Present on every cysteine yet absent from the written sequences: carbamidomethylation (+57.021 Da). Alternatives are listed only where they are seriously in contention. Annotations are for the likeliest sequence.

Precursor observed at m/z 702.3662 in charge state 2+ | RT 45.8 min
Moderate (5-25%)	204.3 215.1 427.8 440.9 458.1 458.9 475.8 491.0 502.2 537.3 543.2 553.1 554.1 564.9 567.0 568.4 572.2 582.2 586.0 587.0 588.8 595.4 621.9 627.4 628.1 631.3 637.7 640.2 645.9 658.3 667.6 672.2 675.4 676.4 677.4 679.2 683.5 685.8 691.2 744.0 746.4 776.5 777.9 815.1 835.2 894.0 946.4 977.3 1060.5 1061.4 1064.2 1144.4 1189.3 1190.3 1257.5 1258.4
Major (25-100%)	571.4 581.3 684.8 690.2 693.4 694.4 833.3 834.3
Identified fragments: y4 502.2 | y5 631.3 | y6 746.4 | y7 833.3 | y8 946.4 | y9 1060.5 | y10 1189.3 | y10²⁺ 595.4 | y11²⁺ 645.9 | b2 215.1 | b4 458.1 | b5 571.4 | b6 658.3 | b10 1144.4 | b11 1257.5 | b5-H2O 553.1 | b5-NH3 554.1 | b6-H2O 640.2 | a5 543.2 | prec-H2O²⁺ 693.4 | b5 isotope 572.2 | y7 isotope 834.3 | y9 isotope 1061.4 | y10 isotope 1190.3
Ranked matches:
* ITENLSDEELIK [0.99]
Modified residues: none; Calculated monoisotopic mass: 1402.7191 Da; Precursor mass error: -0.9 ppm; Intensity explained: 47%; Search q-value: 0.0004; Order not shown by the fragments: E9-L10

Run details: Peptides were produced with trypsin as the protease. Dissociation method: CID. Expect fragment mass errors of up to 0.5 m/z.